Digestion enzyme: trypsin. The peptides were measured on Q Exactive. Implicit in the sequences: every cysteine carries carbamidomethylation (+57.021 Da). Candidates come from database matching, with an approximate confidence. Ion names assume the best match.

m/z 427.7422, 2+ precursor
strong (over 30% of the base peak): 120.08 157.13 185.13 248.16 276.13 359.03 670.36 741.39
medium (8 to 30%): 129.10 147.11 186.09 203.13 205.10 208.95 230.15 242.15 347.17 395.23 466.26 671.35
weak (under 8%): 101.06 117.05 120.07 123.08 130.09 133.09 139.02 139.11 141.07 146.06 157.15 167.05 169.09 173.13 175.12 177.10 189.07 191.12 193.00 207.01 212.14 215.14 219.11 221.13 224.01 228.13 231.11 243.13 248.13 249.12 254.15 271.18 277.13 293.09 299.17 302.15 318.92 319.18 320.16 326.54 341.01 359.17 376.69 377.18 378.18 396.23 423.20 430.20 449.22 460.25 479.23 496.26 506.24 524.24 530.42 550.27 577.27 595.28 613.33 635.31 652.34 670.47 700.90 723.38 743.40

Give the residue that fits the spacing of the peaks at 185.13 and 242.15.
gap=57.02; residue=glycine (G); residue mass=57.02

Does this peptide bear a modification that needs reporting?
Negative.

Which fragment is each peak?
120.08 imm(F) | 129.10 y1-H2O | 130.09 y1-NH3 | 147.11 y1 | 157.13 a2 | 177.10 int(GF-CO) | 185.13 b2 | 191.12 int(FA-CO) | 205.10 int(GF) | 219.11 int(FA) | 221.13 int(FT-CO) | 230.15 y2-H2O | 231.11 int(FT-H2O) | 242.15 b3 | 248.16 y2 | 249.12 int(FT) | 276.13 int(AGF) | 302.15 int(AFT-H2O) | 320.16 int(AFT) | 347.17 int(AGFA) | 395.23 y3 | 423.20 int(GFAF) | 460.25 b5 | 466.26 y4 | 613.33 y5 | 652.34 y6-H2O | 670.36 y6 | 723.38 y7-H2O | 741.39 y7

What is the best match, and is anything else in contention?
LAGFAFTK
Conf.: 99%

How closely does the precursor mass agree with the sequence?
From the calculated m/z, 427.7422, an error of +0.1 ppm follows.

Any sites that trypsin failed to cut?
None were missed.